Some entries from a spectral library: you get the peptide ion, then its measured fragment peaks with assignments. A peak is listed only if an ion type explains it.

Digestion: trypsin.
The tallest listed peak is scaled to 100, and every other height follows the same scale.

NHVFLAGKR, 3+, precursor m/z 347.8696
[175.119, 5] y1
[252.102, 9] b2
[303.214, 3] y2
[334.149, 4] b3-NH3
[342.195, 4] precursor-NH3+++
[351.175, 13] b3
[360.231, 16] internal VFL
[360.239, 4] y3
[431.268, 4] internal VFLA
[431.272, 29] y4
[498.239, 4] b4
[544.355, 10] y5
[611.335, 11] b5
[790.475, 4] y7
[1041.589, 100] precursor
Posterior probability: 0.99

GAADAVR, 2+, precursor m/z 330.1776
[101.072, 21] a2
[129.067, 33] b2
[175.118, 12] y1
[200.101, 11] b3
[258.110, 4] internal AAD
[274.185, 8] y2
[286.142, 4] internal DAV
[315.128, 6] b4
[345.226, 61] y3
[460.252, 100] y4
[531.288, 13] y5
[602.339, 4] y6
Posterior probability: 0.99